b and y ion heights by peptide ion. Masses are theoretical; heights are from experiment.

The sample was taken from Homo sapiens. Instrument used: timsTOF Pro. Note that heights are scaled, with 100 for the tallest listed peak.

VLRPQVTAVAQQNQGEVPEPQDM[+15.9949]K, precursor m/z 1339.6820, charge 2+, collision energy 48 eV
productMz:294.148, intensity:74, id:y2
productMz:369.261, intensity:22, id:b3
productMz:409.175, intensity:60, id:y3
productMz:634.286, intensity:23, id:y5
productMz:763.329, intensity:46, id:y6
productMz:860.382, intensity:100, id:y7
productMz:959.450, intensity:52, id:y8
productMz:1035.631, intensity:53, id:b10
productMz:1145.514, intensity:48, id:y10
productMz:1163.690, intensity:12, id:b11

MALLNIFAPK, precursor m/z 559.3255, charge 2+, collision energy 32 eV
productMz:244.166, intensity:63, id:y2
productMz:315.203, intensity:99, id:y3
productMz:316.169, intensity:100, id:b3
productMz:462.271, intensity:86, id:y4
productMz:575.355, intensity:56, id:y5
productMz:689.398, intensity:86, id:y6
productMz:802.482, intensity:82, id:y7
productMz:915.566, intensity:64, id:y8
productMz:986.603, intensity:34, id:y9

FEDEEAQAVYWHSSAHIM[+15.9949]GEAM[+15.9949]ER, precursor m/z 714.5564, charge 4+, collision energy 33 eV
productMz:277.118, intensity:100, id:b2
productMz:304.162, intensity:26, id:y2
productMz:392.145, intensity:36, id:b3
productMz:428.170, intensity:19, id:y7²⁺
productMz:484.712, intensity:51, id:y8²⁺
productMz:521.188, intensity:35, id:b4
productMz:522.234, intensity:18, id:y4
productMz:553.242, intensity:93, id:y9²⁺
productMz:632.276, intensity:51, id:y11²⁺
productMz:650.230, intensity:60, id:b5
productMz:651.277, intensity:51, id:y5
productMz:675.792, intensity:51, id:y12²⁺
productMz:708.298, intensity:36, id:y6
productMz:721.268, intensity:17, id:b6
productMz:744.322, intensity:79, id:y13²⁺
productMz:796.836, intensity:47, id:b13²⁺
productMz:837.362, intensity:42, id:y14²⁺
productMz:840.352, intensity:28, id:b14²⁺
productMz:849.326, intensity:35, id:b7
productMz:855.333, intensity:21, id:y7
productMz:918.893, intensity:49, id:y15²⁺
productMz:944.400, intensity:25, id:b16²⁺
productMz:968.418, intensity:17, id:y8
productMz:968.427, intensity:60, id:y16²⁺
productMz:1003.946, intensity:47, id:y17²⁺
productMz:1067.975, intensity:51, id:y18²⁺
productMz:1103.494, intensity:84, id:y19²⁺
productMz:1168.015, intensity:36, id:y20²⁺
productMz:1182.495, intensity:37, id:b10
productMz:1350.578, intensity:30, id:y12